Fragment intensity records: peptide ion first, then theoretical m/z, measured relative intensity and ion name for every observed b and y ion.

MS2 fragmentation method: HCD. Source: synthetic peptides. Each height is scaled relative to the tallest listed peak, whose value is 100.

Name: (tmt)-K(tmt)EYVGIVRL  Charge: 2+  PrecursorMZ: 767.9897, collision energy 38
288.203	12	y(2)
387.271	9	y(3)
489.805	24	b(4) 2+
500.355	2	y(4)
518.316	100	b(5) 2+
557.377	12	y(5)
574.858	90	b(6) 2+
587.428	25	b(1)
624.392	50	b(7) 2+
656.445	7	y(6)
702.442	44	b(8) 2+
716.471	23	b(2)
819.509	32	y(7)
879.534	17	b(3)
948.551	20	y(8)
978.602	14	b(4)
1035.624	28	b(5)
1148.708	21	b(6)
1247.776	17	b(7)

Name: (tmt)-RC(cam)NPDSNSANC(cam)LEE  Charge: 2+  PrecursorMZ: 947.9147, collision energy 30
148.060	2	y(1)
277.103	3	y(2)
386.271	3	b(1)
390.187	3	y(3)
537.253	3	b(7) 2+
550.218	5	y(4)
580.769	3	b(8) 2+
616.288	7	b(9) 2+
660.345	16	b(3)
664.261	5	y(5)
673.309	18	b(10) 2+
753.325	69	b(11) 2+
809.867	50	b(12) 2+
872.425	47	b(5)
874.388	100	b(13) 2+
959.457	2	b(6)
1023.405	9	y(9)
1073.500	6	b(7)
1160.532	3	b(8)
1231.569	6	b(9)
1235.484	3	y(11)
1345.612	5	b(10)

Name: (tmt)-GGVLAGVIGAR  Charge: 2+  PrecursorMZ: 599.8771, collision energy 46
175.119	65	y(1)
246.156	6	y(2)
287.192	12	b(1)
303.178	13	y(3)
344.213	30	b(2)
416.262	9	y(4)
428.274	1	y(9) 2+
443.282	58	b(3)
515.330	3	y(5)
556.366	51	b(4)
572.352	9	y(6)
627.403	34	b(5)
643.389	11	y(7)
684.424	100	b(6)
756.473	11	y(8)
783.493	22	b(7)
855.541	2	y(9)
896.577	2	b(8)
912.562	4	y(10)
953.598	2	b(9)

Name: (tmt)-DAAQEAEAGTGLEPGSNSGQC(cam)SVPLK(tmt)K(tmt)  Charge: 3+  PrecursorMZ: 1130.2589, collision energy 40
345.197	24	b(1)
367.270	2	y(2) 2+
376.276	22	y(1)
416.234	23	b(2)
472.339	19	y(4) 2+
487.271	30	b(3)
521.873	2	y(5) 2+
565.389	2	y(6) 2+
615.330	38	b(4)
645.404	2	y(7) 2+
709.434	1	y(8) 2+
733.534	16	y(2)
737.944	2	y(9) 2+
744.373	55	b(5)
781.460	2	y(10) 2+
815.410	36	b(6)
838.482	1	y(11) 2+
846.618	6	y(3)
881.998	1	y(12) 2+
910.509	1	y(13) 2+
943.670	100	y(4)
944.452	47	b(7)
959.035	8	y(14) 2+
1015.489	24	b(8)
1042.739	7	y(5)
1072.511	13	b(9)
1129.771	8	y(6)
1173.558	7	b(10)
1230.580	16	b(11)
1289.802	7	y(7)
1343.664	8	b(12)
1417.860	1	y(8)
1472.707	12	b(13)
1474.882	3	y(9)
1561.914	2	y(10)
1762.989	2	y(12)
1917.063	3	y(14)

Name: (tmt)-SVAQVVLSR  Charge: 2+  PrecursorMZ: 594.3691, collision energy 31
175.119	81	y(1)
262.151	11	y(2)
317.202	30	b(1)
375.235	8	y(3)
416.271	22	b(2)
474.303	10	y(4)
487.308	19	b(3)
573.372	18	y(5)
615.366	66	b(4)
701.430	14	y(6)
714.435	100	b(5)
772.468	51	y(7)
813.503	89	b(6)
871.536	46	y(8)
926.587	47	b(7)
1013.619	40	b(8)

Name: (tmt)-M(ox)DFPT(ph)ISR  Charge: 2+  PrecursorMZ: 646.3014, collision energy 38
175.119	100	y(1)
262.151	17	y(2)
375.235	34	y(3)
377.206	8	b(1)
492.233	42	b(2)
639.301	24	b(3)

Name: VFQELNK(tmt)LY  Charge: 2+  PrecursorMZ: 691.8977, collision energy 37
182.081	6	y(1)
247.144	27	b(2)
295.165	5	y(2)
375.203	22	b(3)
504.245	12	b(4)
652.423	44	y(3)
766.466	100	y(4)
879.550	70	y(5)
1008.593	56	y(6)
1136.651	19	y(7)

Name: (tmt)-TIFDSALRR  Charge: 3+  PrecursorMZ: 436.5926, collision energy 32
175.119	19	y(1)
222.656	1	y(3) 2+
258.174	3	y(4) 2+
301.690	100	y(5) 2+
331.220	14	y(2)
359.204	2	y(6) 2+
432.738	3	y(7) 2+
444.304	39	y(3)
489.280	6	y(8) 2+
515.341	2	y(4)
567.329	9	b(8) 2+
591.370	12	b(3)
602.373	5	y(5)
706.397	63	b(4)
717.400	3	y(6)
793.429	6	b(5)
864.469	7	y(7)
977.553	2	y(8)

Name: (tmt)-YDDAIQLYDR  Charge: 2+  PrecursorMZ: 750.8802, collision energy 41
175.119	100	y(1)
290.146	9	y(2)
393.234	11	b(1)
453.209	9	y(3)
508.260	28	b(2)
566.293	8	y(4)
623.287	81	b(3)
694.325	86	b(4)
807.409	53	b(5)
878.473	56	y(7)
935.467	42	b(6)
993.500	32	y(8)
1048.551	9	b(7)
1108.527	12	y(9)
1326.641	11	b(9)